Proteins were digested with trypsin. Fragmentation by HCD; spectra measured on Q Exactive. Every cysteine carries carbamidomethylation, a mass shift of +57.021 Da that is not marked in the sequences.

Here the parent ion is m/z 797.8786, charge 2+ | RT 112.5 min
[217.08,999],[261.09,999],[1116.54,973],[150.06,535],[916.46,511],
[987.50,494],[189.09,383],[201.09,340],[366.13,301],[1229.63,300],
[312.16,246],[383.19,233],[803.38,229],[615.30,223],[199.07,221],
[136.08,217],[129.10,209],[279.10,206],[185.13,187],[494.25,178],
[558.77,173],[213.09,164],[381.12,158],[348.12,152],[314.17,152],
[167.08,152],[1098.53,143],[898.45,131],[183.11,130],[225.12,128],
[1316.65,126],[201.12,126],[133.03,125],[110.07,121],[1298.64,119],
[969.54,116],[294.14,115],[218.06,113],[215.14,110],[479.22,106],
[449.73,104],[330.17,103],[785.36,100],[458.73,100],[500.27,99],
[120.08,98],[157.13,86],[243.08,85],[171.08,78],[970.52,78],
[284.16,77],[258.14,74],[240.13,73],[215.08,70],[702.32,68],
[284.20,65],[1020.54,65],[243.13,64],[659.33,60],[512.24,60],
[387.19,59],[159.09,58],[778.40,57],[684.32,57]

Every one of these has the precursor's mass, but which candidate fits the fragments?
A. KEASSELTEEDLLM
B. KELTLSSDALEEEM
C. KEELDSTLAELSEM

Answer: C
For the b and y ions, the match counts are 2 for A, 4 for B and 18 for C.

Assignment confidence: firm
Annotated peaks:
150.06 y1
157.13 internal LA-28
171.08 internal ST-18
183.11 internal LS-18
185.13 internal LA
189.09 internal ST
199.07 internal SE-18
201.09 internal AE
201.12 internal LS
215.14 internal TL
217.08 internal SE
225.12 internal EL-18
240.13 b2-18
243.13 internal EL
258.14 b2
261.09 y2-18
279.10 y2
312.16 internal ELS-18
314.17 internal LAE
330.17 internal ELS
348.12 y3-18
366.13 y3
387.19 b3
449.73 b8-18(2+)
458.73 b8(2+)
479.22 y4
494.25 b9(2+)
500.27 b4
558.77 b10(2+)
615.30 b5
684.32 b6-18
702.32 b6
785.36 b7-18
803.38 b7
898.45 b8-18
916.46 b8
987.50 b9
1098.53 b10-18
1116.54 b10
1229.63 b11
1298.64 b12-18
1316.65 b12